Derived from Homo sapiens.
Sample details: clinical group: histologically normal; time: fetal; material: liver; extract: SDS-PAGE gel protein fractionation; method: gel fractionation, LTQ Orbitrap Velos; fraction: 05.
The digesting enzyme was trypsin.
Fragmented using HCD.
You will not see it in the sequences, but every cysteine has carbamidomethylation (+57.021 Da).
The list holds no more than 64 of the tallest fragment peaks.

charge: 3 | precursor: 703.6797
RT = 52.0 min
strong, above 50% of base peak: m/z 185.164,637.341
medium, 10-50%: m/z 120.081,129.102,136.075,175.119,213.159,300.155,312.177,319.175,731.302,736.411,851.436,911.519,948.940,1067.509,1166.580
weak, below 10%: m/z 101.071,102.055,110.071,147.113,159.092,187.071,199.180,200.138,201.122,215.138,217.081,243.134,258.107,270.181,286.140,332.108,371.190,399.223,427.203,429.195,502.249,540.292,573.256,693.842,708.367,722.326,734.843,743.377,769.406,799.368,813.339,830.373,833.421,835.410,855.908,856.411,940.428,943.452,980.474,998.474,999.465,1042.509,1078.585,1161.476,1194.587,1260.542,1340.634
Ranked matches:
1. (carb)-IVGELEQMVSEDVPLDHR | firm
Modifications: carbamylation on the N-terminus
Chemical formula: C89H145N25O32S
Precursor error: -1.7 ppm
Explained intensity: 49%
Protein's organism: Homo sapiens
Precursor neutral mass: 2108.017 Da
Order taken from the database: I1-M8
Assignments: 101.07 immonium Q; 102.06 immonium E; 110.07 immonium H; 129.10 a1; 175.12 y1; 187.07 internal GE; 215.14 internal EL-CO; 217.08 internal SE; 243.13 internal EL; 258.11 internal EQ; 286.14 internal VGE; 300.16 internal GEL; 312.18 y2; 319.18 y5++; 332.11 internal SED; 371.19 internal LEQ; 399.22 internal VGEL; 427.20 y3; 429.20 internal GELE; 540.29 y4; 637.34 y5; 736.41 y6; 833.42 y7-H2O; 851.44 y7; 943.45 b8; 980.47 y8; 1067.51 y9; 1166.58 y10